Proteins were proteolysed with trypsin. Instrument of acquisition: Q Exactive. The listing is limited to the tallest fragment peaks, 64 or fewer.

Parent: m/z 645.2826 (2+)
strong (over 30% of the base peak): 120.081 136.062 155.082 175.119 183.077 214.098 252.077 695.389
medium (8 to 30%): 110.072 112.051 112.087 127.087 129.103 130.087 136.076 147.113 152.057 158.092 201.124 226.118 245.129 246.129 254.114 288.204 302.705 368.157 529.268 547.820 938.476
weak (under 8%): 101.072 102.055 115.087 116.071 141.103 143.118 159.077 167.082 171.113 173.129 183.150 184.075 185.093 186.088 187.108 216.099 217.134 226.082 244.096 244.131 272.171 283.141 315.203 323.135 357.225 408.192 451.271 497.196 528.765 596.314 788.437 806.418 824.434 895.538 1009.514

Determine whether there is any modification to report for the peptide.
Yes, specifically acetylation on the N-terminus and phosphorylation on S1.

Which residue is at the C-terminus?
Arginine, R.

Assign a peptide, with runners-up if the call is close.
[Acetyl]-S[Phospho]AANEPFYLR
Confidence: 99%

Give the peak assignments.
175.12,y1
288.20,y2
451.27,y3
695.39,y5
824.43,y6
938.48,y7
1009.51,y8
158.09,y1-NH3
806.42,y6-H2O
183.08,b2-H3PO4
254.11,b3-H3PO4
368.16,b4-H3PO4
497.20,b5-H3PO4
186.09,internal AN
216.10,internal NE-CO
217.13,internal PF-CO
226.08,internal NE-H2O
244.10,internal NE
245.13,internal PF
408.19,internal PFY
102.06,immonium E
112.09,immonium R-NH3
120.08,immonium F
136.08,immonium Y

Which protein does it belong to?
Mago nashi protein (NCU04405, Q7RZ69), residues 2 to 11.

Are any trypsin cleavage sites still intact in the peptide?
No missed cleavages.

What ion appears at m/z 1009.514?
m/z 1009.514 is assigned as y8, that is, the last 8 residues (ANEPFYLR), charge 1+.

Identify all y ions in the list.
y1, y2, y3, y5, y6, y7 and y8.